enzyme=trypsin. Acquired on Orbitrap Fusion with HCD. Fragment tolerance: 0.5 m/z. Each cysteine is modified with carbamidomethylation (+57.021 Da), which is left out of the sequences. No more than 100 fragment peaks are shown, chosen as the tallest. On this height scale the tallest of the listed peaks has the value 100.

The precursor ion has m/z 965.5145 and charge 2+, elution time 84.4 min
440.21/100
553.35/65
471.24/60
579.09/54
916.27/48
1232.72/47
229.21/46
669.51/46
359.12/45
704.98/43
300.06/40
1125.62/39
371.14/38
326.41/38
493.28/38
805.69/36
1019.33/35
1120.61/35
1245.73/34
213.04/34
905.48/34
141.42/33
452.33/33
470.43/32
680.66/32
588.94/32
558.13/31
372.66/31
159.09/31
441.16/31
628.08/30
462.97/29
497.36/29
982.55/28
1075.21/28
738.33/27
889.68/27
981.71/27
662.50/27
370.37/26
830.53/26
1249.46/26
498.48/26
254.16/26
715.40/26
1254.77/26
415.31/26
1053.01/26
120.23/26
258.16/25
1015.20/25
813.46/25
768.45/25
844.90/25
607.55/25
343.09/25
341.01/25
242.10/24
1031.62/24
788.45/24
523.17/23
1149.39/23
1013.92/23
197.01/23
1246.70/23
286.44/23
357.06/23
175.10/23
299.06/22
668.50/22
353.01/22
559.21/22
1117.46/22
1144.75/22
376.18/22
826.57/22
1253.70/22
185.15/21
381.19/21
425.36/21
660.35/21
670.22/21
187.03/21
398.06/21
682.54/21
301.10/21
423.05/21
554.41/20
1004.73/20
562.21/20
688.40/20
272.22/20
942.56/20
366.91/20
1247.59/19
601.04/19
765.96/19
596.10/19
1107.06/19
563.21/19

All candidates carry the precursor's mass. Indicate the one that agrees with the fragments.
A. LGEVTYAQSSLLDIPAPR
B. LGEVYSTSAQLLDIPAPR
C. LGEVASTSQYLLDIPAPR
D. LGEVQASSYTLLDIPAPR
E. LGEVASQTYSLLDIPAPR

It is E, LGEVASQTYSLLDIPAPR.

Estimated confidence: firm
What each peak is: [(175.10, "y1"), (343.09, "y3"), (440.21, "y4"), (553.35, "y5"), (668.50, "y6"), (981.71, "y9"), (1144.75, "y10"), (1245.73, "y11"), (300.06, "b3"), (470.43, "b5"), (1149.39, "b11"), (254.16, "y2-H2O"), (381.19, "b4-H2O"), (452.33, "b5-H2O"), (768.45, "b8-H2O"), (272.22, "y2 or a3"), (441.16, "y4+i"), (554.41, "y5+i"), (1246.70, "y11+i")]